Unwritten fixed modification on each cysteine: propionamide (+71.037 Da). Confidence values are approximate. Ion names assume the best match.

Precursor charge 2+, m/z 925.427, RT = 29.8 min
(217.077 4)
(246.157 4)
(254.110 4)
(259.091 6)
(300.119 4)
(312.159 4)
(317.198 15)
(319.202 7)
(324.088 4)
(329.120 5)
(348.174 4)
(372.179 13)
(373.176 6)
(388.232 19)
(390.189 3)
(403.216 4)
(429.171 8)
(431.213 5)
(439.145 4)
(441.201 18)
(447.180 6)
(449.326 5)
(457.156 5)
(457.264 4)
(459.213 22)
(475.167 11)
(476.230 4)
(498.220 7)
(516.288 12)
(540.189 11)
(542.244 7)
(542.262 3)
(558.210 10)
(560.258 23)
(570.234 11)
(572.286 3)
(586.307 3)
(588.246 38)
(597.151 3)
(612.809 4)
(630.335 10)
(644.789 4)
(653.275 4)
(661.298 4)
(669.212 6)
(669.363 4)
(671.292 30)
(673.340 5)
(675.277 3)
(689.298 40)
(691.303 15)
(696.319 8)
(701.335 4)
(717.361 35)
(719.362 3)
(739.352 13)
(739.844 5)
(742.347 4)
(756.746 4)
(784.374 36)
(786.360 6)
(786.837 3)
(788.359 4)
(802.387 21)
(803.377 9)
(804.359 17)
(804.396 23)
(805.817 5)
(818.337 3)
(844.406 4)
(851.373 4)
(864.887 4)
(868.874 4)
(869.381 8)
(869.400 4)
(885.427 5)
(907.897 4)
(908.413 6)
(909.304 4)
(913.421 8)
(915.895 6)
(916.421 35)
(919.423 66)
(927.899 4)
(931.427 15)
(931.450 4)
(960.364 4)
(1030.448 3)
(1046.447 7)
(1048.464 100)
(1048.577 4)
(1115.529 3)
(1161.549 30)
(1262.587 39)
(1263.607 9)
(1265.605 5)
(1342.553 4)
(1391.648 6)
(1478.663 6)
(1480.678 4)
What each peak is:
246.157 y2
317.198 y3
388.232 y4
516.288 y5
630.335 y6
717.361 y7
804.396 y8
919.423 y9
1048.464 y10
1161.549 y11
1262.587 y12
1391.648 y13
696.319 y13(2+)
1478.663 y14
739.844 y14(2+)
804.359 y15(2+)
868.874 y16(2+)
372.179 b3
459.213 b4
588.246 b5
689.298 b6
802.387 b7
931.427 b8
1046.447 b9
1030.448 y10-18
441.201 b4-18
570.234 b5-18
671.292 b6-18
784.374 b7-18
913.421 b8-18
431.213 a4
560.258 a5
916.421 p-18(2+)
259.091 internal-EE
475.167 internal-EESE
869.381 y16(2+) iso1
Matches:
#1 IEESETIEDSSNQAAAR, secure
Mods: none
Monoisotopic mass: 1848.8337 Da
Backbone bonds with an ion: 15 of 16
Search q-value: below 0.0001
Protein: Oxidation resistance protein 1 (OXR1, Q8N573)
Organism: Homo sapiens
Neutral mass: 1848.839 Da
Residues whose order the peaks leave open: A16-R17

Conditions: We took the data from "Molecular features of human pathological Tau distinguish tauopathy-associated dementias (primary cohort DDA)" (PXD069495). This one is from Homo sapiens. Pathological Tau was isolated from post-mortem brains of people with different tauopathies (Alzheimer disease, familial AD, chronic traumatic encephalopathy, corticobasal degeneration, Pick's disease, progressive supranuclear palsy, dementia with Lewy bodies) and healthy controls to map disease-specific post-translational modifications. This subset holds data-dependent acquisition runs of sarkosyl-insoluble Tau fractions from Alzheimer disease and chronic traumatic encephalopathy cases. Experimental condition: material: cerebral cortex; clinical group: chronic traumatic encephalopathy; extract: sarkosyl-insoluble fraction. The proteins were cleaved with trypsin. Instrument of acquisition: timsTOF Pro.